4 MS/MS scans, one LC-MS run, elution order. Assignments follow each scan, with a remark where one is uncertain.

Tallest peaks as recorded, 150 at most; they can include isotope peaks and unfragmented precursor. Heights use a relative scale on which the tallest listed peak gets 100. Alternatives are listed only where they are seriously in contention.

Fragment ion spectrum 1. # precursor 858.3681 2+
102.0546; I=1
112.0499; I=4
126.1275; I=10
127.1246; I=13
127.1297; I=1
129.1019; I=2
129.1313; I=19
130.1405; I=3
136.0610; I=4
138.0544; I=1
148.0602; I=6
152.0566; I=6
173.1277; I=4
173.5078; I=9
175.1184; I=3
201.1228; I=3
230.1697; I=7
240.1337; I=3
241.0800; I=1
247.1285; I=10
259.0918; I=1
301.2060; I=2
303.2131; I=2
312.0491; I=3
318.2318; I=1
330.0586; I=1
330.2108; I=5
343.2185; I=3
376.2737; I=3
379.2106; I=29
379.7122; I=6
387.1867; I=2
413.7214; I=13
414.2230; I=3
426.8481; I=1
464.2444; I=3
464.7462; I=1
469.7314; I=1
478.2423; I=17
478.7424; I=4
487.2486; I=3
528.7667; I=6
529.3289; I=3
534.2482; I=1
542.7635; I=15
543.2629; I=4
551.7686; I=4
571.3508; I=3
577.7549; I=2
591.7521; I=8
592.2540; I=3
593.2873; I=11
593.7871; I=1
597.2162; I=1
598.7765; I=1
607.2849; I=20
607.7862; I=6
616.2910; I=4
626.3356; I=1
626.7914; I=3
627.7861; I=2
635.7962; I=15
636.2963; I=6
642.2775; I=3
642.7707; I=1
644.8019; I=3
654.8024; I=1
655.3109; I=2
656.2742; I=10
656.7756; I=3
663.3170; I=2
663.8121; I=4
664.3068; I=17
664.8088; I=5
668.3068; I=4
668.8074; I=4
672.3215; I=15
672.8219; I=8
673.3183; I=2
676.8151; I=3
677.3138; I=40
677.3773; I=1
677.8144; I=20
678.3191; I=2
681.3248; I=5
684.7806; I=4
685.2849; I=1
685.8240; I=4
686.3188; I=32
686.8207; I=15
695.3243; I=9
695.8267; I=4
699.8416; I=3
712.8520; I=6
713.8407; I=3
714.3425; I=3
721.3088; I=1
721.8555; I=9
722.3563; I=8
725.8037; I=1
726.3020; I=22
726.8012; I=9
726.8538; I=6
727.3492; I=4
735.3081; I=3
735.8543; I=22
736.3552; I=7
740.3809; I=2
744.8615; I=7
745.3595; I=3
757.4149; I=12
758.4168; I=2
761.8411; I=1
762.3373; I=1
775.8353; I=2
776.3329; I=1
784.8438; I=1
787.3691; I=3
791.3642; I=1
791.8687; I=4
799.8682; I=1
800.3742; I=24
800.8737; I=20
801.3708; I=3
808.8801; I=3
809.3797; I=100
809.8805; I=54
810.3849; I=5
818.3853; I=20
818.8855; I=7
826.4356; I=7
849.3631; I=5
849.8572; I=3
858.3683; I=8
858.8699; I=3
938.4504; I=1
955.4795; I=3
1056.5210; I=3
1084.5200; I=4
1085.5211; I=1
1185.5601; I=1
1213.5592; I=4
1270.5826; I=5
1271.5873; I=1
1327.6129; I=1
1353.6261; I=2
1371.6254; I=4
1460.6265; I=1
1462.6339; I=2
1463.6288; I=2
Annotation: 148.0602: y1, 247.1285: y2, 301.2060: b1, 571.3508: b3, 757.4149: b5, 591.7521: b8^2, 656.2742: b9^2, 684.7806: b10^2, 735.3081: b11^2, 784.8438: b12^2, 387.1867: y4-H2O, 740.3809: b5-NH3, 826.4356: b6-H3PO4, 413.7214: b6-H3PO4^2, 955.4795: b7-H3PO4, 478.2423: b7-H3PO4^2, 1084.5200: b8-H3PO4, 542.7635: b8-H3PO4^2, 1213.5592: b9-H3PO4, 607.2849: b9-H3PO4^2, 1270.5826: b10-H3PO4, 635.7962: b10-H3PO4^2, 1371.6254: b11-H3PO4, 686.3188: b11-H3PO4^2, 726.3020: b11-H2O^2, 735.8543: b12-H3PO4^2, 775.8353: b12-H2O^2, 809.3797: prec-H3PO4^2, 849.3631: prec-H2O^2, 858.3683: prec^2, 173.1277: internal TV-CO, 201.1228: internal TV, 241.0800: internal EE-H2O, 259.0918: internal EE, 102.0546: Imm-E, 230.1697: cleaved tag, 126.1275: reporter, 127.1246: reporter, 127.1297: reporter, 129.1313: reporter, 130.1405: reporter, 414.2230: b6-H3PO4^2 iso1, 478.7424: b7-H3PO4^2 iso1, 543.2629: b8-H3PO4^2 iso1, 592.2540: b8^2 iso1, 607.7862: b9-H3PO4^2 iso1, 636.2963: b10-H3PO4^2 iso1, 656.7756: b9^2 iso1, 685.2849: b10^2 iso1, 686.8207: b11-H3PO4^2 iso1, 726.8012: b11-H2O^2 iso1, 736.3552: b12-H3PO4^2 iso1, 758.4168: b5 iso1, 776.3329: b12-H2O^2 iso1, 809.8805: prec-H3PO4^2 iso1, 810.3849: prec-H3PO4^2 iso2, 849.8572: prec-H2O^2 iso1, 858.8699: prec^2 iso1, 1085.5211: b8-H3PO4 iso1, 1271.5873: b10-H3PO4 iso1
What it could be:
* [TMT6plex]-ANRADS[Phospho]EEEGTVE, near certain, 99%
Theoretical neutral mass: 1714.7250 Da
Bonds covered: 8 of 12

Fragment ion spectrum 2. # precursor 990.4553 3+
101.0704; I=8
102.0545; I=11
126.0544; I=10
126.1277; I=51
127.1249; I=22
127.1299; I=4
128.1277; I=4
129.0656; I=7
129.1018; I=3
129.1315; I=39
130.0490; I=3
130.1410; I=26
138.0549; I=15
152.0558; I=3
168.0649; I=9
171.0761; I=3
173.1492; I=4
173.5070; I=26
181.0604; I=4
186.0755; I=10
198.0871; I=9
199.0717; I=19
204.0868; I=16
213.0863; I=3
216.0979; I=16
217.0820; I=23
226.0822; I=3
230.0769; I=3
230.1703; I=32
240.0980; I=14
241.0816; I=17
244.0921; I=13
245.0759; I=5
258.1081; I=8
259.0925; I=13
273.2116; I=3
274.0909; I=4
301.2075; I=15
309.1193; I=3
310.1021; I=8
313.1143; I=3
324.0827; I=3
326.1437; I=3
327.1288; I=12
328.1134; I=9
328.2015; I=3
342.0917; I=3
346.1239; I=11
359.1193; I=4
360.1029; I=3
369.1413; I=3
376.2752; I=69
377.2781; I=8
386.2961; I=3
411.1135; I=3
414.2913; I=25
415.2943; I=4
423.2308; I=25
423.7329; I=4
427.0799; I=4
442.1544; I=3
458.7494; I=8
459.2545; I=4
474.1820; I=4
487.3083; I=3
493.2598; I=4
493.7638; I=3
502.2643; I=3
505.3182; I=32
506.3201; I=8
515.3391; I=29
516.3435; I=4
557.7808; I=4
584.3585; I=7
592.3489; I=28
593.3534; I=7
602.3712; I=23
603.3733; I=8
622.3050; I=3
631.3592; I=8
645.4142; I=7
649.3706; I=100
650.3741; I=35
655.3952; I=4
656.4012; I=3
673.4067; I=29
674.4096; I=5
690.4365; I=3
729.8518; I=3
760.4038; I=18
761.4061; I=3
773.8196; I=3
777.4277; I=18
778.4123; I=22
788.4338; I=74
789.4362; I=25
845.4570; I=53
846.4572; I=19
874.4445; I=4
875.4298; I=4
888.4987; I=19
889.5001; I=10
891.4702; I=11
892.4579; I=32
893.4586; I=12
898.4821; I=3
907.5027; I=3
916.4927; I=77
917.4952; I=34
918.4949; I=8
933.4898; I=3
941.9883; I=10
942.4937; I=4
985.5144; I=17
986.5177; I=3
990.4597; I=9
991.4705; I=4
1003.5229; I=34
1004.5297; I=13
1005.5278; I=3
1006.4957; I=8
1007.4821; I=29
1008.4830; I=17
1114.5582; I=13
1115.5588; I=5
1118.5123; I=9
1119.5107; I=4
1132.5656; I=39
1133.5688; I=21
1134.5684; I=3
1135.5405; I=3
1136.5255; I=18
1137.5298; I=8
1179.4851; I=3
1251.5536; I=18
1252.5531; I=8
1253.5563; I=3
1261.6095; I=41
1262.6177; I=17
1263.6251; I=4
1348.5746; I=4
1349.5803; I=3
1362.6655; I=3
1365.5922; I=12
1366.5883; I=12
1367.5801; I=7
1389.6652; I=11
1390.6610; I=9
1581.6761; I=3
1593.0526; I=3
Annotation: 376.2752: y1, 505.3182: y2, 592.3489: y3, 649.3706: y4, 777.4277: y5, 892.4579: y6, 1007.4821: y7, 1136.5255: y8, 1251.5536: y9, 1365.5922: y10, 301.2075: b1, 414.2913: b2, 515.3391: b3, 602.3712: b4, 673.4067: b5, 788.4338: b6, 845.4570: b7, 916.4927: b8, 1003.5229: b9, 1132.5656: b10, 1261.6095: b11, 1389.6652: b12, 487.3083: y2-H2O, 631.3592: y4-H2O, 760.4038: y5-NH3, 874.4445: y6-H2O, 875.4298: y6-NH3, 1118.5123: y8-H2O, 1348.5746: y10-NH3, 584.3585: b4-H2O, 655.3952: b5-H2O, 898.4821: b8-H2O, 985.5144: b9-H2O, 1114.5582: b10-H2O, 273.2116: a1, 386.2961: a2, 645.4142: a5, 888.4987: a8, 990.4597: prec^3, 129.0656: internal GA, 198.0871: internal QS-H2O, 199.0717: internal SE-H2O, 216.0979: internal QS, 217.0820: internal SE, 230.0769: internal ND, 240.0980: internal EQ-H2O, 241.0816: internal EE-H2O, 244.0921: internal N[Deamidated]Q, 245.0759: internal DE, 258.1081: internal EQ, 259.0925: internal EE, 328.1134: internal SEE-H2O, 342.0917: internal DED-H2O, 346.1239: internal SEE, 359.1193: internal NDE, 360.1029: internal DED, 474.1820: internal SEEQ, 101.0704: Imm-Q, 102.0545: Imm-E, 230.1703: cleaved tag, 126.1277: reporter, 127.1249: reporter, 127.1299: reporter, 128.1277: reporter, 129.1315: reporter, 130.1410: reporter, 377.2781: y1 iso1, 415.2943: b2 iso1, 506.3201: y2 iso1, 516.3435: b3 iso1, 593.3534: y3 iso1, 603.3733: b4 iso1, 650.3741: y4 iso1, 656.4012: b5-H2O iso1, 674.4096: b5 iso1, 761.4061: y5-NH3 iso1, 789.4362: b6 iso1, 846.4572: b7 iso1, 889.5001: a8 iso1, 893.4586: y6 iso1, 917.4952: b8 iso1, 918.4949: b8 iso2, 986.5177: b9-H2O iso1, 1004.5297: b9 iso1, 1005.5278: b9 iso2, 1008.4830: y7 iso1, 1115.5588: b10-H2O iso1, 1119.5107: y8-H2O iso1, 1133.5688: b10 iso1, 1134.5684: b10 iso2, 1137.5298: y8 iso1, 1252.5531: y9 iso1, 1253.5563: y9 iso2, 1262.6177: b11 iso1, 1263.6251: b11 iso2, 1349.5803: y10-NH3 iso1, 1366.5883: y10 iso1, 1367.5801: y10 iso2, 1390.6610: b12 iso1
What it could be:
* [TMT6plex]-ALTSADGASEEQSQNDEDN[Deamidated]QGSEK[TMT6plex], likely, 70%
* [TMT6plex]-ALTSADGASEEQSQNDEDNQ[Deamidated]GSEK[TMT6plex], long shot, 25%
Positional isomers that this scan does not fully resolve.

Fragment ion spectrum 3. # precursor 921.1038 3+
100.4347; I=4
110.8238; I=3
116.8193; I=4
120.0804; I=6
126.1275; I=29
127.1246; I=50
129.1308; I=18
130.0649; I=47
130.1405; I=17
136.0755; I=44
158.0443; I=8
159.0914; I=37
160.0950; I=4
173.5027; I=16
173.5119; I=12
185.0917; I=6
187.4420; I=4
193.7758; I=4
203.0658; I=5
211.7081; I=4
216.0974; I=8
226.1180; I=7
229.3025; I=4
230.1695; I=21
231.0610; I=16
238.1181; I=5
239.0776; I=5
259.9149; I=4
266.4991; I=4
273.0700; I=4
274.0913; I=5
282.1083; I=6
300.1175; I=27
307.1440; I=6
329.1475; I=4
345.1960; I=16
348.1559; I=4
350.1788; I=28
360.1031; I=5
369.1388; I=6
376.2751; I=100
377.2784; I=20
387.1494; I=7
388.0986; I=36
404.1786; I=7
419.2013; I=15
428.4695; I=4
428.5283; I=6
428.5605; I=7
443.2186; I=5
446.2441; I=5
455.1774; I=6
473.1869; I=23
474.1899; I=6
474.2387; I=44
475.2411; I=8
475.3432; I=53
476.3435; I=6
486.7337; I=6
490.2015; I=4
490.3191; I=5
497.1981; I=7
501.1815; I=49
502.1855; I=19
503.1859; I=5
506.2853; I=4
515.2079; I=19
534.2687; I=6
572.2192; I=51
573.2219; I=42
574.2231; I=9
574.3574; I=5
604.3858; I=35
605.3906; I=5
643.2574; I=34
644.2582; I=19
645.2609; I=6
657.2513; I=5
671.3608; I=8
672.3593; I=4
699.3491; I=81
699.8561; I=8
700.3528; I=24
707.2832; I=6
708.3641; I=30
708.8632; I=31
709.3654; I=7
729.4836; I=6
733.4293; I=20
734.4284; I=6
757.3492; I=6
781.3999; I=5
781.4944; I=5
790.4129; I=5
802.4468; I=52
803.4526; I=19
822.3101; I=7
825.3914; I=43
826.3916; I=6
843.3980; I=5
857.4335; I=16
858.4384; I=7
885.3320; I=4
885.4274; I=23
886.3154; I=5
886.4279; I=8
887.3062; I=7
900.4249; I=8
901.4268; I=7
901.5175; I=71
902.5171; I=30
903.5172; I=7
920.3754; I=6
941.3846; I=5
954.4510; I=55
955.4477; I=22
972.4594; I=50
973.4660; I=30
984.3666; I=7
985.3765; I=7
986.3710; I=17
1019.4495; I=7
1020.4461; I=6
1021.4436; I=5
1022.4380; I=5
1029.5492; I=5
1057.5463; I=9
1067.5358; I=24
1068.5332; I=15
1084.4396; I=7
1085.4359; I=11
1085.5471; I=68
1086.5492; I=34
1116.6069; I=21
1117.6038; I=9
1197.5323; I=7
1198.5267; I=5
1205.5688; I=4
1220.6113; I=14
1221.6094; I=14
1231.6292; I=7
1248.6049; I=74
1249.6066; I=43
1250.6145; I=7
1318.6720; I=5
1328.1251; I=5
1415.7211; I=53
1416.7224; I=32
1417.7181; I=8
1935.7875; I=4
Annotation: 376.2751: y1, 475.3432: y2, 604.3858: y3, 733.4293: y4, 900.4249: y5, 757.3492: y11^2, 345.1960: b1, 474.2387: b2, 699.3491: b4, 885.4274: b5, 972.4594: b6, 1085.5471: b7, 1248.6049: b8, 802.4468: y5-H3PO4, 901.5175: y6-H3PO4, 1116.6069: y8-H3PO4, 1231.6292: y9-H3PO4, 1318.6720: y10-H3PO4, 1415.7211: y11-H3PO4, 708.3641: y11-H3PO4^2, 954.4510: b6-H2O, 1067.5358: b7-H2O, 446.2441: a2, 857.4335: a5, 1057.5463: a7, 1220.6113: a8, 185.0917: internal PS, 203.0658: internal SD, 216.0974: internal SQ, 226.1180: internal PQ, 282.1083: internal PSD-H2O, 300.1175: internal PSD, 348.1559: internal YPS, 387.1494: internal PSDS, 515.2079: internal PSDSQ, 136.0755: Imm-Y, 159.0914: Imm-W, 230.1695: cleaved tag, 126.1275: reporter, 127.1246: reporter, 129.1308: reporter, 130.1405: reporter, 160.0950: Imm-W iso1, 377.2784: y1 iso1, 475.2411: b2 iso1, 476.3435: y2 iso1, 605.3906: y3 iso1, 700.3528: b4 iso1, 708.8632: y11-H3PO4^2 iso1, 709.3654: y11-H3PO4^2 iso2, 734.4284: y4 iso1, 803.4526: y5-H3PO4 iso1, 858.4384: a5 iso1, 886.4279: b5 iso1, 901.4268: y5 iso1, 902.5171: y6-H3PO4 iso1, 903.5172: y6-H3PO4 iso2, 955.4477: b6-H2O iso1, 973.4660: b6 iso1, 1068.5332: b7-H2O iso1, 1086.5492: b7 iso1, 1117.6038: y8-H3PO4 iso1, 1221.6094: a8 iso1, 1249.6066: b8 iso1, 1250.6145: b8 iso2, 1416.7224: y11-H3PO4 iso1, 1417.7181: y11-H3PO4 iso2
What it could be:
* [TMT6plex]-DEPQWSLYPSDSQVS[Phospho]EEVK[TMT6plex], near certain, 99%
Theoretical neutral mass: 2760.2937 Da
Bonds covered: 12 of 18

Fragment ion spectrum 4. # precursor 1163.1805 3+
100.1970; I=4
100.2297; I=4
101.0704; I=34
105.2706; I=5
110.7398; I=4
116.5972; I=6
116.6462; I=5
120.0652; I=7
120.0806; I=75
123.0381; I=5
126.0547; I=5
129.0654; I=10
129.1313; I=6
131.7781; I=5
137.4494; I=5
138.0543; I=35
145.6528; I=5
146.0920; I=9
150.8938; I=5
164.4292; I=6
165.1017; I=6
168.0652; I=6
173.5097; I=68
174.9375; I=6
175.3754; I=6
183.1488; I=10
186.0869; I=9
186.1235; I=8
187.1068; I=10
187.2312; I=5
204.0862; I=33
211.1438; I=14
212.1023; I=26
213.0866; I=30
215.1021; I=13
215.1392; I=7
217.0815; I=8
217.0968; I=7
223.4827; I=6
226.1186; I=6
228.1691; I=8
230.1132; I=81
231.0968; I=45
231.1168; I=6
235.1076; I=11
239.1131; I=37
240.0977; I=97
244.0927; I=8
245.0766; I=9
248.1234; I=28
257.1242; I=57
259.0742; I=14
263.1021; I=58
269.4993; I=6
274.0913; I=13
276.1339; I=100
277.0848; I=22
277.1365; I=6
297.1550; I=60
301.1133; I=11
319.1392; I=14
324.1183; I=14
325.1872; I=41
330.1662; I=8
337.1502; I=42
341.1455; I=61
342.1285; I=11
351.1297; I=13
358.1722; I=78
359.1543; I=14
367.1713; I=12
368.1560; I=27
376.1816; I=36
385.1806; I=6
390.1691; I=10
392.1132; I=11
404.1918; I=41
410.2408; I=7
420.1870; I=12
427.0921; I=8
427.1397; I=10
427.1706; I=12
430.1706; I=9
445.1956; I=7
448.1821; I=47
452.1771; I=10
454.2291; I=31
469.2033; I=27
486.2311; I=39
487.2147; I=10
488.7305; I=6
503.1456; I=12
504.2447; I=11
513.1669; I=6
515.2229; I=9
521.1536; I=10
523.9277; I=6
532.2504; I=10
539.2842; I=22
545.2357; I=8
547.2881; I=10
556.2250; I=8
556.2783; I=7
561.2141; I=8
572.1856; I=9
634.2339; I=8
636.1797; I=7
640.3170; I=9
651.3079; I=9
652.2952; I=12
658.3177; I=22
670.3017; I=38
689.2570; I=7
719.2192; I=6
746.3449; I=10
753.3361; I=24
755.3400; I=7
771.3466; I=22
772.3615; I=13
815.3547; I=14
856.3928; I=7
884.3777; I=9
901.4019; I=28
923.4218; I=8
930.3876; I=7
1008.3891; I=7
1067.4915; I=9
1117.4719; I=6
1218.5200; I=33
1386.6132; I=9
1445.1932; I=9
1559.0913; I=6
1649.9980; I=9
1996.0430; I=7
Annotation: 772.3615: y11^2, 901.4019: y13-NH3^2, 547.2881: a3, 101.0704: Imm-Q, 120.0806: Imm-F, 129.1313: reporter
What it could be:
* [TMT6plex]-AC[Carbamidomethyl]NC[Carbamidomethyl]STVGSLDFQC[Carbamidomethyl]N[Deamidated]VNTGQC[Carbamidomethyl]NC[Carbamidomethyl]HPK[TMT6plex], toss-up, 40%
* [TMT6plex]-AC[Carbamidomethyl]NC[Carbamidomethyl]STVGSLDFQC[Carbamidomethyl]NVN[Deamidated]TGQC[Carbamidomethyl]NC[Carbamidomethyl]HPK[TMT6plex], long shot, 5%
* [TMT6plex]-AC[Carbamidomethyl]NC[Carbamidomethyl]STVGSLDFQC[Carbamidomethyl]NVNTGQC[Carbamidomethyl]N[Deamidated]C[Carbamidomethyl]HPK[TMT6plex], long shot, 5%

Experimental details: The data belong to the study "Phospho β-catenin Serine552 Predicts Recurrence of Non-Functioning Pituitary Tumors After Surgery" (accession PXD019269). Derived from Homo sapiens. Conditions of this sample: material: pituitary tumour tissue; clinical group: non-functioning pituitary tumour; extract: TiO2 phosphopeptide enrichment; tmt channels: non-invasive/non-recurrent (126), invasive (127, 129), recurrent (130); fraction: bRPLC fraction 8. Digestion of the proteins employed trypsin. MS2 spectra: HCD, acquired on LTQ Orbitrap.